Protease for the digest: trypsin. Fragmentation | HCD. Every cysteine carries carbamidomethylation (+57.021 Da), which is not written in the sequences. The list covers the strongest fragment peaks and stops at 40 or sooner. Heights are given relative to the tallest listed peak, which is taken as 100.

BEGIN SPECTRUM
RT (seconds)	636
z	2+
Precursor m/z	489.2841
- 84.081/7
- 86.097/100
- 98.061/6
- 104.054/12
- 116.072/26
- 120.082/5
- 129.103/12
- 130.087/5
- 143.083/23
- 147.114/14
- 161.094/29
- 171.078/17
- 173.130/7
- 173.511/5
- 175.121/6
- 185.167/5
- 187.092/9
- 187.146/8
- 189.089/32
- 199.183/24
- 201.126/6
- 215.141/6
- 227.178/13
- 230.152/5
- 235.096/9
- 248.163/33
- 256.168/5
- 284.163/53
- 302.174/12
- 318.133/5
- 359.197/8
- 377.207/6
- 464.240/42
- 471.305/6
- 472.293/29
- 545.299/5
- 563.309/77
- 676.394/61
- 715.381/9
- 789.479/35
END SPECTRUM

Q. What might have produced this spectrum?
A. STLIVSETK (0.99)

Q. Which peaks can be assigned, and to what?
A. imm K-NH3 = 84.081 | imm L/I = 86.097 | y1-H2O = 129.103 | y1-NH3 = 130.087 | y1 = 147.114 | a2 = 161.094 | b2-H2O = 171.078 | int TL-CO = 187.146 | b2 = 189.089 | int LI-CO = 199.183 | int TL = 215.141 | int LI = 227.178 | y2-H2O = 230.152 | y2 = 248.163 | b3-H2O = 284.163 | b3 = 302.174 | int SET = 318.133 | y3-H2O = 359.197 | y3 = 377.207 | y4 = 464.240 | y5-H2O = 545.299 | y5 = 563.309 | y6 = 676.394 | y7 = 789.479

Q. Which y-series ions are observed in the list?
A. y1, y2, y3, y4, y5, y6 and y7.

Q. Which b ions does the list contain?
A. b2 and b3.